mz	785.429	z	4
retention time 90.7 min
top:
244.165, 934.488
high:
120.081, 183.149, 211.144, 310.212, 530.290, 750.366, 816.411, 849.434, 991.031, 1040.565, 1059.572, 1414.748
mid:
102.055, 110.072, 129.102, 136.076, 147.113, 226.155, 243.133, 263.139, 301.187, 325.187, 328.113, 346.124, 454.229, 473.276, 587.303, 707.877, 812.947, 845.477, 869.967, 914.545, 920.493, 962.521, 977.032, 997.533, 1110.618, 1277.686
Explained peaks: 244.165 y2 | 934.488 b15 2+ | 1059.572 y9 | 211.144 internal-PL | 991.031 b16 2+ | 183.149 internal-PL-CO | 120.081 F immonium | 849.434 y7 | 750.366 y6 | 530.290 y9 2+ | 1414.748 b11 | 310.212 internal-LVP | 1040.565 b17 2+ | 110.072 H immonium | 136.076 Y immonium | 869.967 b14 2+ | 454.229 internal-PLNE | 102.055 E immonium | 707.877 b11 2+ | 129.102 y1-H2O | 147.113 y1 | 962.521 y8 | 473.276 internal-PLVY | 587.303 y5 | 226.155 y2-H2O | 914.545 b7 | 812.947 b13 2+ | 263.139 internal-VY | 325.187 internal-PLN | 1277.686 b10 | 243.133 internal-EL
Top candidate: FRIVLLD[Carbamidomethyl]ESFHPLNELVPLVYVEDPK 35% or [Carbamidomethyl]-FRIVLLDESFHPLNELVPLVYVEDPK 10% or anything else 55%
Positional isomers that this scan does not fully resolve.
Observed mass: 3137.687 Da

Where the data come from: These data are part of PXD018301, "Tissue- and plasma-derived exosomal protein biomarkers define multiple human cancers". Species in the dataset: Homo sapiens and Mus musculus. Recorded for this sample: strain: 4T1 (breast cancer cell line); material: exosomes from cell culture supernatant; extract: sequential ultracentrifugation, tryptic digest. The peptides come from proteins digested with trypsin. Fragmentation by HCD.